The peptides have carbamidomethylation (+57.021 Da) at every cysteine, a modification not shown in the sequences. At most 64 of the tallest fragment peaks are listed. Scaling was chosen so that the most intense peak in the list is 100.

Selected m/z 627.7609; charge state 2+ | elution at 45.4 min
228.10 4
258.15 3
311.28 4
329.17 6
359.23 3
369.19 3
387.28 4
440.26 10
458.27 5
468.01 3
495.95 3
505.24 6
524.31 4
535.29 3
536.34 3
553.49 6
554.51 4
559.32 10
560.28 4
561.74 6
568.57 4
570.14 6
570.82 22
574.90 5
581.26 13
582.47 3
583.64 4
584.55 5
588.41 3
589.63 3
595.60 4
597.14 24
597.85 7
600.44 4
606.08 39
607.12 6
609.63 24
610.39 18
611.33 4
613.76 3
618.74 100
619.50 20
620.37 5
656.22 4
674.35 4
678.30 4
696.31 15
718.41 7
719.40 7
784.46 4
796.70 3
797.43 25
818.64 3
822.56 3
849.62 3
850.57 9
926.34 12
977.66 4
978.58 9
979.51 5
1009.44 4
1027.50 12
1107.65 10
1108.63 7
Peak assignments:
  228.10 b2
  311.28 b3-H2O
  329.17 b3
  440.26 b4-H2O
  458.27 b4
  524.31 y4
  559.32 b5
  560.28 b5+i
  570.82 y10^2
  581.26 y5
  618.74 prec-H2O^2
  674.35 b6
  678.30 y6-H2O
  696.31 y6
  797.43 y7
  926.34 y8
  1009.44 y9-H2O
  1027.50 y9
Sequences that fit:
1. [Carbamyl]-ALTETDGDM[Oxidation]DK (prob. 85%)
Modified residues: carbamylation on the N-terminus and oxidation on M9
Molecular formula: C48H79N13O24S
Matched intensity: 45%
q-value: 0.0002
Protein: Elongation factor Ts (tsf, P80700)
Position in protein: 25-35
Neutral mass: 1253.507 Da
Order not fixed by the main ion series: D8-K11

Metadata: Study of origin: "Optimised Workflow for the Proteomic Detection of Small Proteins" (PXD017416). The sample was taken from Bacillus subtilis subsp. subtilis str. 168. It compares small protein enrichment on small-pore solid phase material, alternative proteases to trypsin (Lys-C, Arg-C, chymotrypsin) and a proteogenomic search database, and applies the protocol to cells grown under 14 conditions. Recorded for this sample: strain: 168 trp+; material: cells; extract: Lys-C digest; method: LTQ Orbitrap Elite, CID. For digestion, trypsin was used. The spectra were recorded with CID fragmentation. Fragment tolerance: 0.5 m/z.